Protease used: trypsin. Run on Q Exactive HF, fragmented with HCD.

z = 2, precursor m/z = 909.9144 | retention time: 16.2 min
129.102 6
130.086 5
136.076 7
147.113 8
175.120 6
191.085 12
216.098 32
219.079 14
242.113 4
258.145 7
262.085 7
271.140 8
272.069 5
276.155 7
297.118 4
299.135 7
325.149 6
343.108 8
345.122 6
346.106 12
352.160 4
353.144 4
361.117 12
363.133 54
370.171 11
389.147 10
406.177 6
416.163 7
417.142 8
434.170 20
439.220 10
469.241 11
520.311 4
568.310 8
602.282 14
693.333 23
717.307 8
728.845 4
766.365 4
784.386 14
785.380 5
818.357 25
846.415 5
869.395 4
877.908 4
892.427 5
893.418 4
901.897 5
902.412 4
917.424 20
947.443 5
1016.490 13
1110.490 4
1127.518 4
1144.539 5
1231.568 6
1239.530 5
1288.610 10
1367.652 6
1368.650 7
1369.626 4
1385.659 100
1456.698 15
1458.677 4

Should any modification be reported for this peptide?
Yes (oxidation on M3).

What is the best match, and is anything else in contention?
TNM[+15.9949]APGSQVVTDYYEK (0.99)

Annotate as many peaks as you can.
1385.66 is y12; 363.13 is b3; 216.10 is b2; 818.36 is y6; 693.33 is y12(2+); 917.42 is y7; 434.17 is b4; 1456.70 is y13; 219.08 is int. M[+15.9949]A; 602.28 is y4; 1016.49 is y8; 346.11 is b3-NH3; 191.09 is int. M[+15.9949]A-CO; 469.24 is int. PGSQV; 370.17 is b4-CH4SO; 1288.61 is y11; 439.22 is y3; 417.14 is b4-NH3; 147.11 is y1; 717.31 is y5; 568.31 is int. PGSQVV; 262.09 is int. NM[+15.9949]; 1368.65 is y12-H2O isotope; 276.16 is y2; 258.15 is y2-H2O; 136.08 is imm(Y); 416.16 is b4-H2O; 299.14 is b3-CH4SO; 129.10 is y1-H2O; 1367.65 is y12-H2O; 406.18 is a4; 345.12 is b3-H2O; 130.09 is y1-NH3; 728.85 is y13(2+); 902.41 is b9; 1127.52 is y9-NH3; 242.11 is int. PGS

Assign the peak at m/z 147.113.
The peak at m/z 147.113 is the ion y1, which here means the last residue (K), charge 1+.

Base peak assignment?
m/z: 1385.659 | Ion: y12 | Description: the last 12 residues (PGSQVVTDYYEK), charge 1+

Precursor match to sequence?
Computed m/z 909.9144, giving 0.0 ppm error.

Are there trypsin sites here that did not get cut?
The peptide contains none.